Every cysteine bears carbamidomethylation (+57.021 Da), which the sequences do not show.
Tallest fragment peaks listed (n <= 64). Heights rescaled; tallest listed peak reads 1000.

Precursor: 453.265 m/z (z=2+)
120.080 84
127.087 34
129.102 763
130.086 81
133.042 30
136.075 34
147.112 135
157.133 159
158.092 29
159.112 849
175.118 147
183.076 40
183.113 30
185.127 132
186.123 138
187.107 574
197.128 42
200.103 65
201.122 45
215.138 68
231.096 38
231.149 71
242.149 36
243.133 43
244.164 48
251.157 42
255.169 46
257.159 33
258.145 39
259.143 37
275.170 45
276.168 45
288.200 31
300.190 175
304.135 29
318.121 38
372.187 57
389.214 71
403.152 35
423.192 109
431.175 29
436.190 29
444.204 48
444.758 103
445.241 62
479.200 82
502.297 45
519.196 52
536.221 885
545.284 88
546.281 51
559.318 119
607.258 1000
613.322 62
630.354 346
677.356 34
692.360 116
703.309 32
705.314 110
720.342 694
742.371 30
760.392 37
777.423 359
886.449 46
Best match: KFAGLNQK (99%)
Calculated monoisotopic mass: 904.5131 Da; Intensity explained: 25%; Bonds covered: 7 of 7; From protein: DIOX_N domain-containing protein (lin-40, O61907); Location: 620-627; Protein's organism: Caenorhabditis elegans; Neutral mass: 904.515 Da; Residues the ladder does not order: none
Peak annotations: 120.080 imm(F), 129.102 y1-H2O, 130.086 y1-NH3, 147.112 y1, 257.159 y2-H2O, 258.145 y2-NH3, 259.143 b2-NH3, 275.170 y2, 276.168 b2, 372.187 y3-NH3, 389.214 y3, 502.297 y4, 559.318 y5, 630.354 y6, 760.392 y7-NH3, 777.423 y7

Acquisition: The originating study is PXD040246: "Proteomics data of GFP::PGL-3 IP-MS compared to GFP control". The sample originates from Caenorhabditis elegans. Sample details: material: embryos; treatment: heat stress (26 °C); extract: GFP-Trap immunoprecipitation. Proteins were cut into peptides with trypsin. Setup: Orbitrap Exploris 480, HCD.